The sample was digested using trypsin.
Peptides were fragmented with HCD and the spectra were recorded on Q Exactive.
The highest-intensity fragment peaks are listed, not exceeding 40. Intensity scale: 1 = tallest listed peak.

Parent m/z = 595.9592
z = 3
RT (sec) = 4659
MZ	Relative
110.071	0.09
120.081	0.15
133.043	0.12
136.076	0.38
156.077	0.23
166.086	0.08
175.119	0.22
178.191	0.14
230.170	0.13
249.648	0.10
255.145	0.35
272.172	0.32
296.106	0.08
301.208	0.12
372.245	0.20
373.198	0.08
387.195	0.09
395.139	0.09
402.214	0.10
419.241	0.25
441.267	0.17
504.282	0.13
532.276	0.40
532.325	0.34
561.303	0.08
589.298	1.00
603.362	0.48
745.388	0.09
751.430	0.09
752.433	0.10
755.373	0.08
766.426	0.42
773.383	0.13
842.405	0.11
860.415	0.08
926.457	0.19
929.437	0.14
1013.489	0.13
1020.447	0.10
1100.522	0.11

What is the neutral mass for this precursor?
1784.856 Da, found by subtracting 1.00728 from the m/z and multiplying the difference by 3.

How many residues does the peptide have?
The peptide has 14 residues.

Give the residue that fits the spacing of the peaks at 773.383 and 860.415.
The interval measures 87.032 and matches serine (S), residue mass 87.032.

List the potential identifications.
{"[+229.1629]-AAC[+57.0215]GPSSC[+57.0215]YALFPR": "99%"}

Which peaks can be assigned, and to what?
- Imm-F, 120.081
- Imm-C(cam), 133.043
- Imm-Y, 136.076
- y1, 175.119
- tag ion, 230.170
- y2-NH3, 255.145
- y2, 272.172
- b1, 301.208
- b2, 372.245
- C[+57.0215]YA internal, 395.139
- y3-NH3, 402.214
- y3, 419.241
- a3, 504.282
- b3, 532.276
- y4, 532.325
- a4, 561.303
- b4, 589.298
- y5, 603.362
- a6, 745.388
- b6-H2O, 755.373
- y6, 766.426
- b6, 773.383
- b7-H2O, 842.405
- b7, 860.415
- y7, 926.457
- y8, 1013.489
- b8, 1020.447
- y9, 1100.522

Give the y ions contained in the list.
y1, y2, y3, y4, y5, y6, y7, y8 and y9.

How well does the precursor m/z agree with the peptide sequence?
That is an error of +0.9 ppm, since the calculated m/z is 595.9586.